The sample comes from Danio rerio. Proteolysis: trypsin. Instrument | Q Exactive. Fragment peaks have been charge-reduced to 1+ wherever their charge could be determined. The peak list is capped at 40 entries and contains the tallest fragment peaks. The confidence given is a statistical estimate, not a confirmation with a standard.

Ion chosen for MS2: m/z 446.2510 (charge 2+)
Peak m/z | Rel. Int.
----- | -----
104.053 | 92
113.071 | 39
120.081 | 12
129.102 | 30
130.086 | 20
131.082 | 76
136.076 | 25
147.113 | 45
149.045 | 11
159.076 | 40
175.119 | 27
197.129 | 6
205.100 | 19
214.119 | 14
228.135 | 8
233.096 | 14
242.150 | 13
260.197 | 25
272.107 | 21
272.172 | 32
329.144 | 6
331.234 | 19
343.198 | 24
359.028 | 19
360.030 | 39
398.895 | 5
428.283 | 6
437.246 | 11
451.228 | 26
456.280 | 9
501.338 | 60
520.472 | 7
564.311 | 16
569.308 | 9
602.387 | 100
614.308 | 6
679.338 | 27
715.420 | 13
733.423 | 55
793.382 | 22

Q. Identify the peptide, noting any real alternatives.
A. GTMTGLALK - almost certain

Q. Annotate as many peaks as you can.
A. immonium M 104.053, y1-H2O 129.102, y1-NH3 130.086, a2 131.082, y1 147.113, b2 159.076, int. TM-CO 205.100, int. TM 233.096, int. GLA 242.150, y2 260.197, b3-H2O 272.107, y3 331.234, int. TGLA 343.198, prec-H2O 2+ 437.246, y5 501.338, y6 602.387, y7-H2O 715.420, y7 733.423

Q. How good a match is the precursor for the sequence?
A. The mass error is -2.3 ppm, as the calculated m/z is 446.2520.

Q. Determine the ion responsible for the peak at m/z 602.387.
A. The peak at m/z 602.387 comes from y6, that is, the last 6 residues (TGLALK), charge 1+.

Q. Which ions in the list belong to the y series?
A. y1, y2, y3, y5, y6 and y7.